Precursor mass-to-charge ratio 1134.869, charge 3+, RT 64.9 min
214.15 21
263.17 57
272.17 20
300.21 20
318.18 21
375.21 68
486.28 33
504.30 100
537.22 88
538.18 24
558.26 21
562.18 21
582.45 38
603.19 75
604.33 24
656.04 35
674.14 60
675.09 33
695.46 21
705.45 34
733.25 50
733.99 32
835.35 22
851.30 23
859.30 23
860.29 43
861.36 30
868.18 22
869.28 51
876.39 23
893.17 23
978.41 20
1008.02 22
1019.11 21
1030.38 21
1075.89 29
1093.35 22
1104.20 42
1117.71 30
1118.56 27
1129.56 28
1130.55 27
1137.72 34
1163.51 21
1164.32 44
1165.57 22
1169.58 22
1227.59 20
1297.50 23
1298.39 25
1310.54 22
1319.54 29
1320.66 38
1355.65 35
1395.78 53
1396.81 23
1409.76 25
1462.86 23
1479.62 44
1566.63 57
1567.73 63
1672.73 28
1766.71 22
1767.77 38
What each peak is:
318.18: y3
375.21: y4
504.30: y5
603.19: y6
674.14: y7
860.29: y8
1030.38: y10
1117.71: y11
1319.54: y13
1479.62: y14
1566.63: y15
1766.71: y17
214.15: b2
562.18: b5
978.41: b9
1163.51: b11
1310.54: b12
1409.76: b13
705.45: b13²⁺
733.99: b14²⁺
300.21: y3-H2O
733.25: b7-NH3
604.33: y6 iso1
675.09: y7 iso1
861.36: y8 iso1
1118.56: y11 iso1
1567.73: y15 iso1
Potential peptides:
1. VNYGQSTDINAFVGAVSLSC(cam)SDSGLWAVEGGNK	99%
Calculated monoisotopic mass: 3401.5834 Da
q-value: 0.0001
Source protein: Prenylcysteine oxidase 1 (PCYOX1, Q9UHG3)
Residues: 223-255
Organism: Homo sapiens
Neutral mass: 3401.585 Da

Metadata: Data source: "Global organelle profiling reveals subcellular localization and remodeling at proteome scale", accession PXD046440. Species in the dataset: Homo sapiens and Human coronavirus OC43. The sample: strain: HEK293; material: cells. Protein cleavage by trypsin. Precursors were fragmented using HCD; instrument: Orbitrap Fusion Lumos. Low-resolution MS/MS; allow 0.5 m/z on fragment masses.